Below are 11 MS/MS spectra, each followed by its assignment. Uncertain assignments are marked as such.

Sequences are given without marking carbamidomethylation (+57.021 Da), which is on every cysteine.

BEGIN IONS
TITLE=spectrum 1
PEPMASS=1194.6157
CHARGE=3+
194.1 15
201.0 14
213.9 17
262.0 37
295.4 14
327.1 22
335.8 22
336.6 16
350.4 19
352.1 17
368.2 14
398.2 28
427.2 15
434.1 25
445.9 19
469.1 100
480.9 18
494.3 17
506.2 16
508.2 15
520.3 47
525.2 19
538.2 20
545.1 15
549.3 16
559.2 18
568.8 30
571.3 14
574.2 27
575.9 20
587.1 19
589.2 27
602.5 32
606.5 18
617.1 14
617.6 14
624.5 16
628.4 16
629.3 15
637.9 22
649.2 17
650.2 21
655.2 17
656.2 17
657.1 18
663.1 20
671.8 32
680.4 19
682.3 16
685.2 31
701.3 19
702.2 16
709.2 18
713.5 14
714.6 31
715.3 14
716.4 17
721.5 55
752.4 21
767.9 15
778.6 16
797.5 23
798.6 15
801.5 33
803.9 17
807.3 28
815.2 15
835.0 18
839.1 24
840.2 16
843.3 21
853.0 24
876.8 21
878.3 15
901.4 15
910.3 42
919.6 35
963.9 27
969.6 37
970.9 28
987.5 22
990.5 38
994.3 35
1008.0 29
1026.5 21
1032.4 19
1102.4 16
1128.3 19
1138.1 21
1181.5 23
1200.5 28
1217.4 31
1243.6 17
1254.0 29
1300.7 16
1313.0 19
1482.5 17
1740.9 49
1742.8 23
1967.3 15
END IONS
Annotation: no ion series assigned
Call: unknown
Neutral mass: 3580.825 Da

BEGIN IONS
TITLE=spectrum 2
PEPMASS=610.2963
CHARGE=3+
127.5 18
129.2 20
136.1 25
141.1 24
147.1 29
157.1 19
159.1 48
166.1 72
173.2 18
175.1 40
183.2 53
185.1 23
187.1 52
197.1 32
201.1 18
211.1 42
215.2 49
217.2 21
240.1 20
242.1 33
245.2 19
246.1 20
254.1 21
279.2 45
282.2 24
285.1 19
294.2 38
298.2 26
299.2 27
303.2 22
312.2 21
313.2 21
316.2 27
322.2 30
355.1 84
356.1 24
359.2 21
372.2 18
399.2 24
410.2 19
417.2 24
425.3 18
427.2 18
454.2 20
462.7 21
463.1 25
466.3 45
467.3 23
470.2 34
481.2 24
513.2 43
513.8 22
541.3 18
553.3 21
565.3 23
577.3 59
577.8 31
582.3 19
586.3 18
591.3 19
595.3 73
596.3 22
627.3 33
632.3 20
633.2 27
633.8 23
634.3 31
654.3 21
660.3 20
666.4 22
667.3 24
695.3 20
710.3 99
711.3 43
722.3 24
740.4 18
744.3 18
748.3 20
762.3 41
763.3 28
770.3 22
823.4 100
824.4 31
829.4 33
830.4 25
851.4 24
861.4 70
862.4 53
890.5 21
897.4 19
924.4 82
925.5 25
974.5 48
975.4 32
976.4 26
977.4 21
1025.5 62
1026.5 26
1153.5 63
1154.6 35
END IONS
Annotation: no ion series assigned
Call: unassigned
Neutral mass: 1827.867 Da

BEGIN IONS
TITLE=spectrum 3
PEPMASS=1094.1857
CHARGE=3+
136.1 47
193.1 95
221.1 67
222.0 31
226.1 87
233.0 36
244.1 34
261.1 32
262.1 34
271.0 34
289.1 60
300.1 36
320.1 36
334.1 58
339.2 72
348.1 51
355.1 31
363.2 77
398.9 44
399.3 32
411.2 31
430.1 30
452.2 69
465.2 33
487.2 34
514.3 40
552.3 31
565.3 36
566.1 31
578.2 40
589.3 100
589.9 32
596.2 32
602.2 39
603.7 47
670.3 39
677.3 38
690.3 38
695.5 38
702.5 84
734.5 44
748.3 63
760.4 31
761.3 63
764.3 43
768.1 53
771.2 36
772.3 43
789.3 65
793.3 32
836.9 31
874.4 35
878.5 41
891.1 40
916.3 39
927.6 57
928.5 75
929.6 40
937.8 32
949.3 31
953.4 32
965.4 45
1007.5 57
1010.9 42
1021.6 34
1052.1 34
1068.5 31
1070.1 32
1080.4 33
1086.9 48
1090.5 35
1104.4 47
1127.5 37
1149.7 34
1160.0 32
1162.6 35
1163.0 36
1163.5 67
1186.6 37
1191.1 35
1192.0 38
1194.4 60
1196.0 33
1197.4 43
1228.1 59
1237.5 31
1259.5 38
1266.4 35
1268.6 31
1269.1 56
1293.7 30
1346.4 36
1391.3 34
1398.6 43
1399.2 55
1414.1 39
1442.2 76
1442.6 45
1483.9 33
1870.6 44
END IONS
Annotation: no ion series assigned
Call: none found
Neutral mass: 3279.535 Da

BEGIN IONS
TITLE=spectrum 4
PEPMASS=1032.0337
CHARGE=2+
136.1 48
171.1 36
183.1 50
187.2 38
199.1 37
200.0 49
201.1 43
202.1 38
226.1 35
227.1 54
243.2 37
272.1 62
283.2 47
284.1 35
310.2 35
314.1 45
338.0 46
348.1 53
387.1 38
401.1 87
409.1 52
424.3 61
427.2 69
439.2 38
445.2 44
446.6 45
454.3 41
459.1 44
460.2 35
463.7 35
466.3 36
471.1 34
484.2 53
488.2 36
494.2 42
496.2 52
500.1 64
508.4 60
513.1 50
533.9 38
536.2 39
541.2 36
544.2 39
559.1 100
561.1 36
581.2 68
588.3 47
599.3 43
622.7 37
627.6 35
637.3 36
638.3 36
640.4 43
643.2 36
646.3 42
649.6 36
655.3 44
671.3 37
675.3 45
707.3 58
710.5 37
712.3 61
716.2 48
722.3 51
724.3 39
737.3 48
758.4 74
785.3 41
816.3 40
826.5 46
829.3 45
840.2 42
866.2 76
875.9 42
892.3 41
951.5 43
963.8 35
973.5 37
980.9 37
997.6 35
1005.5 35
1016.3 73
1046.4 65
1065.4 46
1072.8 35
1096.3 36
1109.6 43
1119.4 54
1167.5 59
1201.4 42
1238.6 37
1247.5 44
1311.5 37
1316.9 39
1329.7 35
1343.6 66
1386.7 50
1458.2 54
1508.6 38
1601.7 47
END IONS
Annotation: no ion series assigned
Call: no confident match
Neutral mass: 2062.053 Da

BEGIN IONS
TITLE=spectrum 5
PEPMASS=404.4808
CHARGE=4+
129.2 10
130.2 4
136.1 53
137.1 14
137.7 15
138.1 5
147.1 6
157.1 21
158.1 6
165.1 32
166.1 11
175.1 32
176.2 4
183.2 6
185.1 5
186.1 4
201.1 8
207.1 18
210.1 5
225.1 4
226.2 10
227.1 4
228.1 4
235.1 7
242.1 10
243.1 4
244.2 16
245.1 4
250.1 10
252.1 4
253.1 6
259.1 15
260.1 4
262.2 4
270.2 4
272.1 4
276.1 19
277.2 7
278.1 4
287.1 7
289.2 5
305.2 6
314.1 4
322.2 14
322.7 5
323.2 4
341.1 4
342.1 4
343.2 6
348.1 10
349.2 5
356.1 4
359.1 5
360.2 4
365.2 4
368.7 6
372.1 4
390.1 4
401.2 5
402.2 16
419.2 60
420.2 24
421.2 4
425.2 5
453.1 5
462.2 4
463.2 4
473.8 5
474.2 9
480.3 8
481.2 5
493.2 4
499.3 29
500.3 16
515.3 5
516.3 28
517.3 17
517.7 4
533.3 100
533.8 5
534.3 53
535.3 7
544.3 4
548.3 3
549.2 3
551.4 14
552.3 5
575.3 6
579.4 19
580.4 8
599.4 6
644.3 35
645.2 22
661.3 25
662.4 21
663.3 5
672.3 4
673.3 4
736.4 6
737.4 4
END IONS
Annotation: 419.2 = b4+ | 136.1 = imm Y | 157.1 = a2+ | 244.2 = y2+ | 226.2 = y2-H2O+ | 129.2 = y1-H2O+ | 348.1 = b3+ | 474.2 = y8++ | 736.4 = y6+ | 147.1 = y1+ | 599.4 = y5+ | 185.1 = b2+ | 737.4 = y6+ isotope
Call: ALYAYSPLHNLKPK (99%)
Chemical formula: C77H119N19O19 | Neutral mass: 1613.894 Da

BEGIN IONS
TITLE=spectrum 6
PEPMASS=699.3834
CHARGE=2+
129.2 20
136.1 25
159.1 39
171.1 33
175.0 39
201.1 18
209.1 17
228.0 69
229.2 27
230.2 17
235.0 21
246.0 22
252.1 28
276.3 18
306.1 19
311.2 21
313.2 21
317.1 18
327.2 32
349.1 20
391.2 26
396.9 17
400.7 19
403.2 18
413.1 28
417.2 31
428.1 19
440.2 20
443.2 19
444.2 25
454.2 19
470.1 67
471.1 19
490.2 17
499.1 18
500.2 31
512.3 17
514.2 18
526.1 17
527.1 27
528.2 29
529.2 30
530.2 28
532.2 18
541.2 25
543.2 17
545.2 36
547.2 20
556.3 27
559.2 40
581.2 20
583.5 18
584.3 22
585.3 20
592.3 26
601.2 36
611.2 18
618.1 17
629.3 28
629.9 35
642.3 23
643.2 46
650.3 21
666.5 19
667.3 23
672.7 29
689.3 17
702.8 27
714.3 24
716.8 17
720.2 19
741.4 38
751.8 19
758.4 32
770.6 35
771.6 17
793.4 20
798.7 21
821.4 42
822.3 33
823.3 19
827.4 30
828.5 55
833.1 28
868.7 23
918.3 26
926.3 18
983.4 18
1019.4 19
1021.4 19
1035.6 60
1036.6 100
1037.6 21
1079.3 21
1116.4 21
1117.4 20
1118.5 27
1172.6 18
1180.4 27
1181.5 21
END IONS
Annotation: no ion series assigned
Call: no peptide assigned
Neutral mass: 1396.752 Da

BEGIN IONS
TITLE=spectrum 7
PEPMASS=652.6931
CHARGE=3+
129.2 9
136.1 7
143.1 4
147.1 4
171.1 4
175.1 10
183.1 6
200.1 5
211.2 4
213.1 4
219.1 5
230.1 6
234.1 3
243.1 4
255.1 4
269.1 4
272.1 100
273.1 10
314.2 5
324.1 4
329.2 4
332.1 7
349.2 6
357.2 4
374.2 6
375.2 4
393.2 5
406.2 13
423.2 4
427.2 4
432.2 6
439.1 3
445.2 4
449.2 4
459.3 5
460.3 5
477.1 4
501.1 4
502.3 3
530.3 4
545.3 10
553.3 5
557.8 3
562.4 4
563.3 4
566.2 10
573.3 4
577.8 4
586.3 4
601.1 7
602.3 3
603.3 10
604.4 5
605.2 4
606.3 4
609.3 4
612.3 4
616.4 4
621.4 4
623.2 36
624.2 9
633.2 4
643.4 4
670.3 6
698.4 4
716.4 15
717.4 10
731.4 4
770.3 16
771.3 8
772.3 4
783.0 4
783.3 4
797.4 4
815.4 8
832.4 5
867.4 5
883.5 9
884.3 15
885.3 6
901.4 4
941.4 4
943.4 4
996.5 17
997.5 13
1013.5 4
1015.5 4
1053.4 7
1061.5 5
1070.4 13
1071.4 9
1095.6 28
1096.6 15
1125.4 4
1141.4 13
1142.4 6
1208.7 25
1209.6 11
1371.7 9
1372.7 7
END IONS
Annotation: 272.1 = y2+ | 623.2 = y18-H2O+++ | 1095.6 = b11-NH3+ | 1208.7 = b12-NH3+ | 1096.6 = b11-NH3+ isotope | 1209.6 = b12-NH3+ isotope | 175.1 = y1+ | 129.2 = b2+ | 136.1 = imm Y | 200.1 = b3+ | 314.2 = b4+ | 941.4 = y9+ | 477.1 = b5+ | 573.3 = b6-NH3+ | 1015.5 = b10+ | 612.3 = y6-H2O+ | 577.8 = y11++
Call: AGANYLVIGRPITATADPR (80%)
Neutral mass: 1955.057 Da

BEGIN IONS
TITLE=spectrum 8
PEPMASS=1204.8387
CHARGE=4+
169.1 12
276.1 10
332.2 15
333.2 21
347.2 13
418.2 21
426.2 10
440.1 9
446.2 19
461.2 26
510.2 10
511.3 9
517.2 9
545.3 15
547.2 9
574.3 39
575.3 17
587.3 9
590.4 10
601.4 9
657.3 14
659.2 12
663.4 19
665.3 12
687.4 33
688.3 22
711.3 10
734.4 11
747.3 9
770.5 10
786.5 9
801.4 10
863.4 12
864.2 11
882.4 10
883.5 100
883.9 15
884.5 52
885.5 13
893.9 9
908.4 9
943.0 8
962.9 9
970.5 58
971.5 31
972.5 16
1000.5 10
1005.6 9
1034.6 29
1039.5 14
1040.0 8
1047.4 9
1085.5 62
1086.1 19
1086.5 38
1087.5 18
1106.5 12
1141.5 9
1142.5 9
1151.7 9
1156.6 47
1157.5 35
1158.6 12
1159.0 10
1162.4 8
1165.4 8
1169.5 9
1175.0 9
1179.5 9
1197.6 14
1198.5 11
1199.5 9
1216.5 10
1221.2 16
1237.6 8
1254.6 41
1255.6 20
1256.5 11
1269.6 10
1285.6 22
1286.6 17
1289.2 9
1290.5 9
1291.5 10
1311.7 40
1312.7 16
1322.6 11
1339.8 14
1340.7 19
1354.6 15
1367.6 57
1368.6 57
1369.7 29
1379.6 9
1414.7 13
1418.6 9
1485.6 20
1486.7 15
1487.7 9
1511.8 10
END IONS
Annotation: no ion series assigned
Call: unassigned
Neutral mass: 4815.326 Da

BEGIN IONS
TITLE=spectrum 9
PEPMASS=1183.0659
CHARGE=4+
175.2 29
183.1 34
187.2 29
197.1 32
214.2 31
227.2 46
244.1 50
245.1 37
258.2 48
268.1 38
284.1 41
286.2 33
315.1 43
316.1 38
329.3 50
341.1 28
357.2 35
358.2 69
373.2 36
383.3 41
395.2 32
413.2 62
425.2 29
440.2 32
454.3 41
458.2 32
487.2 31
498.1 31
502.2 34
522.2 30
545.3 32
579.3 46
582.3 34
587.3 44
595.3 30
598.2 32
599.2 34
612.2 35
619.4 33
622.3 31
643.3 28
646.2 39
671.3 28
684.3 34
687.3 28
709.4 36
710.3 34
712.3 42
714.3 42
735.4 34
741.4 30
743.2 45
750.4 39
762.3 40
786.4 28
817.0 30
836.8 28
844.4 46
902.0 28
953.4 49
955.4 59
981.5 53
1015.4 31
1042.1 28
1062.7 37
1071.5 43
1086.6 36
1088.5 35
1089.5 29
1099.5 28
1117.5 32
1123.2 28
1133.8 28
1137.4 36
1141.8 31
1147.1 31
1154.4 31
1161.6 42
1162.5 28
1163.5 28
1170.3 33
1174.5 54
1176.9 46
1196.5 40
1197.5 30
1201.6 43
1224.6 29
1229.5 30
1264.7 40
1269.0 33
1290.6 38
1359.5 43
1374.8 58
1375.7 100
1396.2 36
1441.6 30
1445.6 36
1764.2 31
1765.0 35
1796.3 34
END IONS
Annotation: no ion series assigned
Call: not identified
Neutral mass: 4728.234 Da

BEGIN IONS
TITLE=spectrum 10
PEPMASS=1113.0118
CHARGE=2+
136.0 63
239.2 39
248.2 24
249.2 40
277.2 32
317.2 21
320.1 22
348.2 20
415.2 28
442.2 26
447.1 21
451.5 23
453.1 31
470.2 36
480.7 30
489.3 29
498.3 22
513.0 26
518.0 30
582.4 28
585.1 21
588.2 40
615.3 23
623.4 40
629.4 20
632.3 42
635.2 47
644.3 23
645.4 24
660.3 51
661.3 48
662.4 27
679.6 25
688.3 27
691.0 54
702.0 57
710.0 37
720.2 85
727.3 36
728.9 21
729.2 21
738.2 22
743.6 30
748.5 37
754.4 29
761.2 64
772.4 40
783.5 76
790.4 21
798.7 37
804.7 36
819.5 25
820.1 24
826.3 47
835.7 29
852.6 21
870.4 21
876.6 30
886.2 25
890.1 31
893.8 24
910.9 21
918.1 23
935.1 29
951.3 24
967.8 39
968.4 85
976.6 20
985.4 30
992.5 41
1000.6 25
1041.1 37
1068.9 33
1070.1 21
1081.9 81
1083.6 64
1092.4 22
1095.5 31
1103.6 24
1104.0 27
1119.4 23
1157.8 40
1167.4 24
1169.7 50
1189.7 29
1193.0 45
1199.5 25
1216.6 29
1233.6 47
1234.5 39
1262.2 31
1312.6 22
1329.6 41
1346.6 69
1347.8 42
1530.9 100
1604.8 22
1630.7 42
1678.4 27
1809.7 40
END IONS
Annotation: 1346.6 = y12+ | 136.0 = imm Y | 1233.6 = y11+ | 1347.8 = y12+ isotope | 992.5 = b9+ | 249.2 = a2+ | 277.2 = b2+ | 489.3 = b4-H2O+ | 1216.6 = b11-H2O+ or y11-NH3+ | 1104.0 = precursor-H2O++ | 248.2 = y2+ | 644.3 = y6-NH3+ | 1119.4 = y10+ | 738.2 = a7+ | 790.4 = y7+
Call: LYDDDGSLLNQSNEEGNITK (90%)
Chemical formula: C92H145N25O39 | Neutral mass: 2224.009 Da

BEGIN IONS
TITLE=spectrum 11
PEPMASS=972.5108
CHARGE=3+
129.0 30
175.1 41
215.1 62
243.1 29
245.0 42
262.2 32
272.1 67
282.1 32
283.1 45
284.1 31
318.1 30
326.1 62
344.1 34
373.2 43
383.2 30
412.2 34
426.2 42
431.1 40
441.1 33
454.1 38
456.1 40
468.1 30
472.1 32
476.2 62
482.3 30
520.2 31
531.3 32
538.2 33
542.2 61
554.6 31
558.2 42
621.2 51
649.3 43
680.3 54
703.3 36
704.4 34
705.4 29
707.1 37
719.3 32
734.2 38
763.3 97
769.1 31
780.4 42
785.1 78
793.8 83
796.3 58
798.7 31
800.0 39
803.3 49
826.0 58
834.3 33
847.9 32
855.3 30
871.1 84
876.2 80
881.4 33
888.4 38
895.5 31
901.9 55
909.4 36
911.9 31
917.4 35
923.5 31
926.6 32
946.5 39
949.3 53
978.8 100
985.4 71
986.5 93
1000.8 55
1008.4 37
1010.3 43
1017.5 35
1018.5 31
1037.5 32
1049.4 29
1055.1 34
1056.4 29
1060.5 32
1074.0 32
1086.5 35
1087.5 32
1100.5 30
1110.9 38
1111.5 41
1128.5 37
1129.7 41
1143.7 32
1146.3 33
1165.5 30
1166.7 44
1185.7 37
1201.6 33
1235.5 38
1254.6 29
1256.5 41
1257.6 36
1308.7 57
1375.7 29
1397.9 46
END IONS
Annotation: 272.1 = y2+ | 901.9 = b17++ | 373.2 = y3+ | 780.4 = b14++ | 1256.5 = b12+ | 175.1 = y1+ | 1129.7 = y21++ | 1143.7 = b11+ | 1049.4 = b20-H2O++ | 1375.7 = y26-H2O++ or a13+
Call: FGSRPIAEGDLIM(+15.99)RVGSAEINNAKTPR (90%)
Chemical formula: C124H207N39O40S | Neutral mass: 2914.511 Da

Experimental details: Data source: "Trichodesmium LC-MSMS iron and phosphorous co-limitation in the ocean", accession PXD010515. The sample under study is from Trichodesmium erythraeum IMS101. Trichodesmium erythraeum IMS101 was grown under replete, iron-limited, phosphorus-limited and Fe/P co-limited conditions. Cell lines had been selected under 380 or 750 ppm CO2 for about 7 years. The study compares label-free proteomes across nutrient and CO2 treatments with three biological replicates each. Conditions of this sample: strain: IMS101. Peptides were produced with trypsin as the protease. Spectrometer: Orbitrap Fusion. Fragment tolerance: 0.5 m/z.